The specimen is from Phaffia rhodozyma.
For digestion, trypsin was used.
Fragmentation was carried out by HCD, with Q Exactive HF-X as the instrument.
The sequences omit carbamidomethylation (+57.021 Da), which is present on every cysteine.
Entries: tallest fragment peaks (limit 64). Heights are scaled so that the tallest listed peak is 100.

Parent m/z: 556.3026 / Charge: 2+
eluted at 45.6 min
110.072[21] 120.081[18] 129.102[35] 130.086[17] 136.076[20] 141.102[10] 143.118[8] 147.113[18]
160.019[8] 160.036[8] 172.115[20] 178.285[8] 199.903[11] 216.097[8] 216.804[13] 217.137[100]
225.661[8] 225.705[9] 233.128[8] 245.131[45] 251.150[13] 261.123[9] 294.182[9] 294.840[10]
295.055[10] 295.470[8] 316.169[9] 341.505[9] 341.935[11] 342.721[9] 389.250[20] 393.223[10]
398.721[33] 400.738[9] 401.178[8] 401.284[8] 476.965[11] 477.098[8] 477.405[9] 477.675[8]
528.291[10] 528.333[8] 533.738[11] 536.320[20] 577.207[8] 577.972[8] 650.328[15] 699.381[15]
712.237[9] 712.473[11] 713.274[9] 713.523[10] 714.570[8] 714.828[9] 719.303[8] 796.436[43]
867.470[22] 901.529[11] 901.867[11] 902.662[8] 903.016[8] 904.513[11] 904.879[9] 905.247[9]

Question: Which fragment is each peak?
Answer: a2 at 217.14 | b2 at 245.13 | y5 at 796.44 | y1-H2O at 129.10 | y5 2+ at 398.72 | y6 at 867.47 | imm. Y at 136.08 | y3 at 536.32 | y2 at 389.25 | imm. F at 120.08 | y1 at 147.11 | y1-NH3 at 130.09 | y4 at 699.38 | int. PYFK(gg) at 650.33 | b3 at 316.17 | int. PY at 261.12 | int. PY-CO at 233.13

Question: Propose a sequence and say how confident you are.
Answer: MIAPYFK(gg)K
Reliability: 99%
Alternative assignments: none found